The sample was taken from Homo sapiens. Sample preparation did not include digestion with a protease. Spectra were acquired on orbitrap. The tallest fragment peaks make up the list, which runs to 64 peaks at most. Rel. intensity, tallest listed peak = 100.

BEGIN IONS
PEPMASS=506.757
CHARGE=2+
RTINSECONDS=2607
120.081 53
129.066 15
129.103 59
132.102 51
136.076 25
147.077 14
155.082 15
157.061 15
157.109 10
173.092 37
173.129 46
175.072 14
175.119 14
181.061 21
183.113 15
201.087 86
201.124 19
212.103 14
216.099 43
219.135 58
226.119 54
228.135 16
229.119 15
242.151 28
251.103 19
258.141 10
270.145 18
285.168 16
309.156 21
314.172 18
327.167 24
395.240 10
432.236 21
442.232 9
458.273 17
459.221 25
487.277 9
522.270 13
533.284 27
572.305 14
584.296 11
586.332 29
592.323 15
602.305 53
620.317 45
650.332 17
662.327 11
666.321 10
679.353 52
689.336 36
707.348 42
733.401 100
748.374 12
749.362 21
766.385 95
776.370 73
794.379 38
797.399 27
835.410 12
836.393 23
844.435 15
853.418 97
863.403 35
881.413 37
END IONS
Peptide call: RQFTSSSSI
Est. probability: 99%
Modified residues: none | Calculated monoisotopic mass: 1011.4985 Da | Intensity explained: 46% | Cleavages seen: 7 of 8 | Protein: Keratin, type I cytoskeletal 17 (KRT17, Q04695) | Position in protein: 6-14 | Protein's organism: Homo sapiens | Order not shown by the fragments: R1-Q2
Matched peaks: imm. F = 120.081, y1 = 132.102, y2-H2O = 201.124, y2 = 219.135, b4-H2O^2+ = 258.141, b2 = 285.168, b3 = 432.236, b4 = 533.284, a5 = 592.323, b5-H2O = 602.305, b5 = 620.317, a6 = 679.353, b6-H2O = 689.336, b6 = 707.348, a7 = 766.385, b7-H2O = 776.370, b7 = 794.379, a8 = 853.418, b8-H2O = 863.403, b8 = 881.413